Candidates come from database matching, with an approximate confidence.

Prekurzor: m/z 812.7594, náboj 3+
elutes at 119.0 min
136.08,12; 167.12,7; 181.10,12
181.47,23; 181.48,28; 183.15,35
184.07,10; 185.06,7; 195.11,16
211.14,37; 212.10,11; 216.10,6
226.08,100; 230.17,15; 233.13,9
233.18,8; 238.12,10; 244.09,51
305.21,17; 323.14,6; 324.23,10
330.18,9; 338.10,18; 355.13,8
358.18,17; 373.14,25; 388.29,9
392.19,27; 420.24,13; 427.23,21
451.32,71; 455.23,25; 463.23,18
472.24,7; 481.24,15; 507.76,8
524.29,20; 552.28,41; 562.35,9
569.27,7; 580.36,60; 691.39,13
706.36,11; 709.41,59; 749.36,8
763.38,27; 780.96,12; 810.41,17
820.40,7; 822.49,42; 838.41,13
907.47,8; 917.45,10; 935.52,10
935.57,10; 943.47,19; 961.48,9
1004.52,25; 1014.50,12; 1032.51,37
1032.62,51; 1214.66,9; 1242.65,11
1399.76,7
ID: [Acetyl]-SNEPPPPYPGGPTAPLLEEK[TMTpro]
Reliability: probable
Elemental formula: C105[13C]7H171N23[15N]2O35; Calculated mass: 2435.2545 Da; Precursor mass error: +0.8 ppm; Matched intensity: 60%; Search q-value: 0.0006; Protein match: Cell death-inducing p53-target protein 1 (Cdip1, Q9DB75)
Fragment annotation:
451.32  y1 +K[TMTpro]
580.36  y2 +E
709.41  y3 +E
822.49  y4 +L
935.57  y5 +L
1032.62  y6 +P
935.52  y15++
244.09  b2 +[Acetyl]-SN
373.14  b3 +E
562.35  y2-H2O
691.39  y3-H2O
226.08  b2-H2O
355.13  b3-H2O
216.10  a2
167.12  int. PP-CO
183.15  int. PL-CO
195.11  int. PP
211.14  int. PL
212.10  int. PGG
324.23  int. PLL
358.18  int. PPY
455.23  int. PPPY
481.24  int. PGGPTA
552.28  int. PPPPY
569.27  int. PPYPGG
136.08  immonium Y
305.21  cleaved tag

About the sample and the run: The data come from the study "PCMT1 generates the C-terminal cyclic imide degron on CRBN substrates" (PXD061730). The study covers Homo sapiens and Mus musculus. The sample: run type: fraction series; material: hippocampus; tmt channels: wild type and Crbn knockout mice (4 each); fraction: 14. Protein digestion was performed with trypsin. Instrument: Orbitrap Eclipse, HCD.